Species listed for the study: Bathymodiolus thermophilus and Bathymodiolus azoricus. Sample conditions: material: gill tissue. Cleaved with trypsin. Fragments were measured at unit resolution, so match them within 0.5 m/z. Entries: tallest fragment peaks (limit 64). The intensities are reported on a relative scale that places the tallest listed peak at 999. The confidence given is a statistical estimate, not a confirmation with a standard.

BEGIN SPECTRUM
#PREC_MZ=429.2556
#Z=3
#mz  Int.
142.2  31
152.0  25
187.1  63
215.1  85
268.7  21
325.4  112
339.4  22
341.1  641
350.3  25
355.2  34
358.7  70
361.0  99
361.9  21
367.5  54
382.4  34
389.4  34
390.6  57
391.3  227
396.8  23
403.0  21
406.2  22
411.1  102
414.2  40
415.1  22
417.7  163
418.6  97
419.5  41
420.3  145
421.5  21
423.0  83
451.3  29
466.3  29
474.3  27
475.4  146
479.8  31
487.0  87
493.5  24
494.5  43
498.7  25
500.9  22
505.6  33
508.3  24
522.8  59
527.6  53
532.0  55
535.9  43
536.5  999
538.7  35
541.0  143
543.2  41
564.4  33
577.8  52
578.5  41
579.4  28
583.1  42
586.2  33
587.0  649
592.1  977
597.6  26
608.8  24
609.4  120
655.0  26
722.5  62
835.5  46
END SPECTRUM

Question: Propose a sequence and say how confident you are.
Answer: LTVHIIDTVFK, 0.99

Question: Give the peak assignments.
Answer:
215.1: b(2)
451.3: b(4)
487.0: y(8)++
536.5: y(9)++
564.4: b(5)
587.0: y(10)++
609.4: y(5)
722.5: y(6)
835.5: y(7)

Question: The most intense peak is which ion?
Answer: What appears at m/z 536.5 is y(9)++, namely the last 9 residues (VHIIDTVFK), charge 2+.

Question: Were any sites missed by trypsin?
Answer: Count: 0.